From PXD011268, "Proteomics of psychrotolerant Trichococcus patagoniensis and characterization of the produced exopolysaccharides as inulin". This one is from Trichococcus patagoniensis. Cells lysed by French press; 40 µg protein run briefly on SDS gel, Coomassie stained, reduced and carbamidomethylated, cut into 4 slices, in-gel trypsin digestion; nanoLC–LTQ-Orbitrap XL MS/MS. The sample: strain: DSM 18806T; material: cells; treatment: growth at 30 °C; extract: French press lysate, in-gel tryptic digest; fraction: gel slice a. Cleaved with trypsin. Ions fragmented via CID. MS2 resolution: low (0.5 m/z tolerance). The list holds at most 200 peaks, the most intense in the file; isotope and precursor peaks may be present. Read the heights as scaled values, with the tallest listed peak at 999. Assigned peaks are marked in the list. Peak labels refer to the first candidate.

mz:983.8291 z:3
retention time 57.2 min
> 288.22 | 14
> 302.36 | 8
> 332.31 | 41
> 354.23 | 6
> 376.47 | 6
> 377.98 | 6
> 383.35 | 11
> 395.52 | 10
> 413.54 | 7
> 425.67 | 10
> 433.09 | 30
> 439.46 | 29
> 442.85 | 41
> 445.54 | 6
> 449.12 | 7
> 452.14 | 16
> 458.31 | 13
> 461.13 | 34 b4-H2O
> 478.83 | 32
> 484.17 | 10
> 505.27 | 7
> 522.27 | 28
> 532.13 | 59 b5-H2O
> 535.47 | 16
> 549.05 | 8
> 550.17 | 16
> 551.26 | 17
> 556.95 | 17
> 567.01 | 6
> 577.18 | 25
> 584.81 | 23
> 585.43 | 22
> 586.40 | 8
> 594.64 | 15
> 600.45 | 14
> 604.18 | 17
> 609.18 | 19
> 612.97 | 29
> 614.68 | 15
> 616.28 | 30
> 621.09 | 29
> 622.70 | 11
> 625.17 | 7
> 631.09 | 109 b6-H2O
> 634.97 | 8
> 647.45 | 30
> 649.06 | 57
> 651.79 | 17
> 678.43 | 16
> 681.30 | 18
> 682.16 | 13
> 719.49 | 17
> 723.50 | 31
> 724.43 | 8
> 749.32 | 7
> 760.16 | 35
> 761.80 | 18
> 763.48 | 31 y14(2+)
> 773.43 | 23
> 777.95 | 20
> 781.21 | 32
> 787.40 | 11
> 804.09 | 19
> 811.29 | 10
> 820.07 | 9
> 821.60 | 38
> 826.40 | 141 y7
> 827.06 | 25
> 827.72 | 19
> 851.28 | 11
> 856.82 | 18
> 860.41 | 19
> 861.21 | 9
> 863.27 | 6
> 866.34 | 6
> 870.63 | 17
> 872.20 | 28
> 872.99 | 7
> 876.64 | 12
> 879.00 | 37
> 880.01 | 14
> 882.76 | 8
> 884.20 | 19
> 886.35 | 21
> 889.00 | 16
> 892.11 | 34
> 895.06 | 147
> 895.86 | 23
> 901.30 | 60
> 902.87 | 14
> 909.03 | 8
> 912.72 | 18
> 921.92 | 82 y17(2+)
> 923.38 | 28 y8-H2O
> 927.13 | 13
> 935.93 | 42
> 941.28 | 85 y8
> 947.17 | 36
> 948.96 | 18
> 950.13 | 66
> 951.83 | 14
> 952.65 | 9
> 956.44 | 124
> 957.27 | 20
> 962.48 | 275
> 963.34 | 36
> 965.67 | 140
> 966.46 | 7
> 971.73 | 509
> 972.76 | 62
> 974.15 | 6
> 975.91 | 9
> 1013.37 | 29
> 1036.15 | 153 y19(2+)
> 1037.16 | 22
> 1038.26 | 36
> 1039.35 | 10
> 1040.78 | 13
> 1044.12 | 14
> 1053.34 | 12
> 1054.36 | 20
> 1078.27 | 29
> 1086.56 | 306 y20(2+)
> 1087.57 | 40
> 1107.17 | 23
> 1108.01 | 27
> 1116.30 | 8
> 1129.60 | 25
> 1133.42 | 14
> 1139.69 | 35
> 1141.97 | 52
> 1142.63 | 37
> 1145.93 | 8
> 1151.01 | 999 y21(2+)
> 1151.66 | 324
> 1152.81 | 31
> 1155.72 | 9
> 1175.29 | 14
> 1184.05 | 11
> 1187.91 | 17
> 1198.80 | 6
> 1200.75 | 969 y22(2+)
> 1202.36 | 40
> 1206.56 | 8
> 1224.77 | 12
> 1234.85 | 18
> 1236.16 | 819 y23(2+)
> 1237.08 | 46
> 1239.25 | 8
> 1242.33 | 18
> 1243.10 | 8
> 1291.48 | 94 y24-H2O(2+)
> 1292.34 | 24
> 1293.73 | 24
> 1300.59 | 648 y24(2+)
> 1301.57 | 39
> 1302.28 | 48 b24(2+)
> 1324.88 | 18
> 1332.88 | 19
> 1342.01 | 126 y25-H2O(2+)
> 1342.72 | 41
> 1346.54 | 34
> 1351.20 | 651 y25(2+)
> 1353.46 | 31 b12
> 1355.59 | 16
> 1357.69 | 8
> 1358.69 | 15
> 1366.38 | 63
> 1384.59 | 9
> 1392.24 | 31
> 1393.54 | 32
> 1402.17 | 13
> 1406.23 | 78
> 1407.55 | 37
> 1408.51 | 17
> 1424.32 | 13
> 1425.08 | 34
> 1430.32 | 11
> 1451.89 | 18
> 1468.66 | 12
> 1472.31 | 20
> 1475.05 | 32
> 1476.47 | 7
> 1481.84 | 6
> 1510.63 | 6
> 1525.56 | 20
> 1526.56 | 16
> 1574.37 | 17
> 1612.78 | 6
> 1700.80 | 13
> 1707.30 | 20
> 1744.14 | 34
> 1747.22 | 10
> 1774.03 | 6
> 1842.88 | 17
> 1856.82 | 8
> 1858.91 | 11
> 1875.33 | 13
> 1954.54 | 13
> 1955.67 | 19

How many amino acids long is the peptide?
Peptide length = 27 residues.

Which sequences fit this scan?
M(ox)TTEAVETDLVFAGLIGMIDPERPEAK
Confidence: secure, 99%
Other candidates: n/a

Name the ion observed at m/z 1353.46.
What appears at m/z 1353.46 is b12, namely the first 12 residues (MTTEAVETDLVF), charge 1+.

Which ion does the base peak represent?
m/z 1151.01 represents y21(2+), namely the last 21 residues (ETDLVFAGLIGMIDPERPEAK), charge 2+.